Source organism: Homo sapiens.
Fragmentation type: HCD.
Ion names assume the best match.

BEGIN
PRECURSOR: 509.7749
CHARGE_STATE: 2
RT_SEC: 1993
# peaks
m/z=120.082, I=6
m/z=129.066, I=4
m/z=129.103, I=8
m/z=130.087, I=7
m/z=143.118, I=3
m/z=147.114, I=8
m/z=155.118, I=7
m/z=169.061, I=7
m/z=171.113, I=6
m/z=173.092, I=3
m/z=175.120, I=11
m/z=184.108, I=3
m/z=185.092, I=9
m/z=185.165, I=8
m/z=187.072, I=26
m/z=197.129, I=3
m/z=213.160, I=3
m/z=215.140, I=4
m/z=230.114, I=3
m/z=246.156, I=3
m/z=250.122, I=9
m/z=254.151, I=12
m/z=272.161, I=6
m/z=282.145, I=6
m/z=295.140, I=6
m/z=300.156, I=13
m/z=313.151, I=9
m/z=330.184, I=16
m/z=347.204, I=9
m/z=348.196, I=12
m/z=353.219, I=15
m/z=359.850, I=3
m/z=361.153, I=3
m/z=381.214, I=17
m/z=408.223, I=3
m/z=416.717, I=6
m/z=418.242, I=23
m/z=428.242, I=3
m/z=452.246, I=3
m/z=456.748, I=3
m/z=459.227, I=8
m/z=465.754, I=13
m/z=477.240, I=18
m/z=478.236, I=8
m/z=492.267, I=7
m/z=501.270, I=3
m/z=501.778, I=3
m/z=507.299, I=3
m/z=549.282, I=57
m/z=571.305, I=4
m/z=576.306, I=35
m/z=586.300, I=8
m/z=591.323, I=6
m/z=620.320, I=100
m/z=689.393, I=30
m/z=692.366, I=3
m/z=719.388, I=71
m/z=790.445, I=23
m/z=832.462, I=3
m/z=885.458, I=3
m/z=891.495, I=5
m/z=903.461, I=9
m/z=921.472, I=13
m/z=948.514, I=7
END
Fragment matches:
m/z 175.120: y1 +R
m/z 246.156: y2 +A
m/z 347.204: y3 +T
m/z 418.242: y4 +A
m/z 549.282: y5 +M
m/z 620.320: y6 +A
m/z 719.388: y7 +V
m/z 187.072: b2 +EG
m/z 300.156: b3 +I
m/z 408.223: y8-NH3^2
m/z 169.061: b2-H2O
m/z 282.145: b3-H2O
m/z 381.214: b4-H2O
m/z 452.246: b5-H2O
m/z 272.161: a3
m/z 143.118: GI-CO internal
m/z 171.113: GI internal
m/z 173.092: AT internal
m/z 185.165: IV-CO internal
m/z 213.160: IV internal
Putative IDs: {"EGIVAMATAR": 0.90}
Modified residues: none | Molecular formula: C42H75N13O14S | Protein match: Probable imidazolonepropionase (AMDHD1, Q96NU7) | Protein positions: 290-299 | Protein's organism: Homo sapiens | Neutral mass: 1017.535 Da